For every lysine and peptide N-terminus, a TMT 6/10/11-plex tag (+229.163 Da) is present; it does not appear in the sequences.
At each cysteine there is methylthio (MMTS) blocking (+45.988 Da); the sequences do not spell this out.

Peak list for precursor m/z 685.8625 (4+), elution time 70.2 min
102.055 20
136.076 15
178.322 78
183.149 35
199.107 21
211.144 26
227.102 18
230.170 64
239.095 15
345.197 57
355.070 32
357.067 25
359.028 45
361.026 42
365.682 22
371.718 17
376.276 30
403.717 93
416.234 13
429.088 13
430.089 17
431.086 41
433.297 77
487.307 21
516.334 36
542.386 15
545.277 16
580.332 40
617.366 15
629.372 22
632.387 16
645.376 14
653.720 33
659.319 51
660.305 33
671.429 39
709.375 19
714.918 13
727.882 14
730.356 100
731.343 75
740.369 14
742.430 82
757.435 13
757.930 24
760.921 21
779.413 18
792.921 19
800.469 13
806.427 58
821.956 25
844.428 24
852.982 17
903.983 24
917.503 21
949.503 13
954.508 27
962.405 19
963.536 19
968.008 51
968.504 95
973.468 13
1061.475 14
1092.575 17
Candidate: N[+0.9840]AENAIEALKEYEPEM[+15.9949]GK - 99%
Elemental formula: C111[13C]12H197N24[15N]3O40S | Monoisotopic mass: 2739.4245 Da
Interpreted peaks:
| m/z | ion |
|---|---|
| 376.276 | y1 |
| 433.297 | y2 |
| 580.332 | y3 |
| 709.375 | y4 |
| 806.427 | y5 |
| 403.717 | y5(2+) |
| 792.921 | y9(2+) |
| 949.503 | y12(2+) |
| 345.197 | b1 |
| 416.234 | b2 |
| 545.277 | b3 |
| 659.319 | b4 |
| 730.356 | b5 |
| 757.435 | b10(2+) |
| 821.956 | b11(2+) |
| 968.008 | b13(2+) |
| 516.334 | y3-CH4SO |
| 645.376 | y4-CH4SO |
| 742.430 | y5-CH4SO |
| 371.718 | y5-CH4SO(2+) |
| 760.921 | y9-CH4SO(2+) |
| 917.503 | y12-CH4SO(2+) |
| 542.386 | internal ALK |
| 671.429 | internal EALK |
| 779.413 | internal KEYE |
| 102.055 | imm E |
| 136.076 | imm Y |
| 230.170 | intact tag |
| 968.504 | b13(2+) M+1 |

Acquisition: Sample species: Mus musculus. Conditions of this sample: strain: C57BL/6J; material: quadriceps muscle; extract: TiO2 phosphopeptide enrichment (acetyl-lysine flow-through); sex: female; mixed groups: young, aged, aged + Corylin, pooled reference. For digestion, trypsin was used. Instrument used: Orbitrap Fusion Lumos.